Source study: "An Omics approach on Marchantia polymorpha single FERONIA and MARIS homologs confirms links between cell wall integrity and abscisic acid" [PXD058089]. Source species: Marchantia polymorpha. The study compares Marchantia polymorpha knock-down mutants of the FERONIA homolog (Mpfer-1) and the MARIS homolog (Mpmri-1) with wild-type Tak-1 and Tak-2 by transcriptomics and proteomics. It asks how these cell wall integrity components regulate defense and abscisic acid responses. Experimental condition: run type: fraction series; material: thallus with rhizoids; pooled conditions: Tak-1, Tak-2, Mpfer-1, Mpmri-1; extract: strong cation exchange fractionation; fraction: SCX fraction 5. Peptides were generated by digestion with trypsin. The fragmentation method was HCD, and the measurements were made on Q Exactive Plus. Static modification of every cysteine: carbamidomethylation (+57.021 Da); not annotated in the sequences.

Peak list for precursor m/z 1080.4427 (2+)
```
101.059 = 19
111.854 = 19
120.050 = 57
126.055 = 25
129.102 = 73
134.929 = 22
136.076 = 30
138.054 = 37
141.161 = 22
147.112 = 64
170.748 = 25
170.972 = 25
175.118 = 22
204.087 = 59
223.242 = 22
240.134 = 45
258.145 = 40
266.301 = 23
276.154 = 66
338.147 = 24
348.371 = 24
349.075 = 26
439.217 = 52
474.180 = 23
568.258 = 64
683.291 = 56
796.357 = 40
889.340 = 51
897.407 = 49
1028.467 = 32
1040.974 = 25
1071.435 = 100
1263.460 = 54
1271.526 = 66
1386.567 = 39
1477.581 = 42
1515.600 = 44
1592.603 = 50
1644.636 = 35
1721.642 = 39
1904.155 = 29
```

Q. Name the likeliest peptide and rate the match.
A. KEEEEEDNEMTLDEYEK [very strong, 99%]

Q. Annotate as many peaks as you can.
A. 1071.44 (prec-H2O^2) | 129.10 (y1-H2O) | 1271.53 (y10) | 276.15 (y2) | 568.26 (y4) | 147.11 (y1) | 683.29 (y5) | 1263.46 (b10) | 439.22 (y3) | 889.34 (b7) | 1592.60 (b13) | 897.41 (y7) | 240.13 (b2-H2O) | 1515.60 (y12) | 1477.58 (b12) | 796.36 (y6) | 258.15 (b2) | 1721.64 (b14) | 1386.57 (y11) | 1644.64 (y13) | 1028.47 (y8) | 136.08 (imm Y)

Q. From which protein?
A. Hyaluronan/mRNA-binding protein domain-containing protein (AXG93_402s1140, A0A176WDL4), residues 319 to 335 (not unique: other genes encoding it, 1).

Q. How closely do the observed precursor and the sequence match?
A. Referenced to the computed m/z of 1080.4441, the error is -1.3 ppm.

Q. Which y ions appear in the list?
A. y1, y2, y3, y4, y5, y6, y7, y8, y10, y11, y12 and y13.